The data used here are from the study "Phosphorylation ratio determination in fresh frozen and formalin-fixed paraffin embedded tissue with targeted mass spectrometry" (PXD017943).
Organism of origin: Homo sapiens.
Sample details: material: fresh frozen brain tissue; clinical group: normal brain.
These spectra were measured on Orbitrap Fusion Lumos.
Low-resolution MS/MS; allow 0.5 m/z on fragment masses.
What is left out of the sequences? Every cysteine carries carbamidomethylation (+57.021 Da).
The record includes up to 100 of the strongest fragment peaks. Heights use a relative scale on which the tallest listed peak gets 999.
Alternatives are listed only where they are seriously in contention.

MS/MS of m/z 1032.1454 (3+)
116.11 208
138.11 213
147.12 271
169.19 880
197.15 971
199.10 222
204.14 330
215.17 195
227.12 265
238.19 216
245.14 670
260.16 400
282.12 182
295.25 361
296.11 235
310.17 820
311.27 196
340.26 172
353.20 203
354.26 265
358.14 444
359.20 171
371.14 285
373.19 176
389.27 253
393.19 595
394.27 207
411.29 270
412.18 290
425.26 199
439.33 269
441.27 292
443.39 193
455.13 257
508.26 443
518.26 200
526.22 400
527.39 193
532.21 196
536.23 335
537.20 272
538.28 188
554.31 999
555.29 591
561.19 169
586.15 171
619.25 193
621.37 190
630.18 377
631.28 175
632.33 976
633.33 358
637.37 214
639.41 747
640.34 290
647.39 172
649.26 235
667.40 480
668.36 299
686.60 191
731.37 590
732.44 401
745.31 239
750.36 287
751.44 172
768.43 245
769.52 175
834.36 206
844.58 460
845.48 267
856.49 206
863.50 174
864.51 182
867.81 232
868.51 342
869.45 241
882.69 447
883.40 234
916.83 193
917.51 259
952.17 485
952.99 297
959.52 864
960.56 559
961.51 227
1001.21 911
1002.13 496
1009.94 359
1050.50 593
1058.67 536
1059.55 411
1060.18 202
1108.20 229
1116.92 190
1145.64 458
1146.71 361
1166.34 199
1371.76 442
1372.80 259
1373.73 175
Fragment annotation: 147.12 is y1 +K, 260.16 is y2 +L, 389.27 is y3 +E, 518.26 is y4 +E, 632.33 is y5 +N, 731.37 is y6 +V, 844.58 is y7 +L, 959.52 is y8 +D, 1058.67 is y9 +V, 1145.64 is y10 +S, 1371.76 is y12 +PE, 686.60 is y12++, 882.69 is y15++ +PQS[+79.9663], 245.14 is b2 +ED, 358.14 is b3 +L, 455.13 is b4 +P, 554.31 is b5 +V, 667.40 is b6 +I, 768.43 is b7 +T, 227.12 is b2-H2O, 340.26 is b3-H2O, 863.50 is b8-H2O, 1009.94 is b18-H2O++, 1001.21 is y18-H3PO4++ or y17++, 633.33 is y5 isotope, 845.48 is y7 isotope, 960.56 is y8 isotope, 1059.55 is y9 isotope, 1146.71 is y10 isotope, 1372.80 is y12 isotope
Match: EDLPVITIDPAS[+79.9663]PQS[+79.9663]PESVDLVNEELK
Estimated confidence: very strong
Close rivals: none
Modified residues: phosphorylation on S12 and phosphorylation on S15; Precursor mass error: +1.9 ppm; Explained intensity: 39%; Bond coverage: 18 of 26; Protein's organism: Homo sapiens; Precursor neutral mass: 3093.414 Da; Order not fixed by the main ion series: E1-D2, I8-S12, P13-S15, P16-E17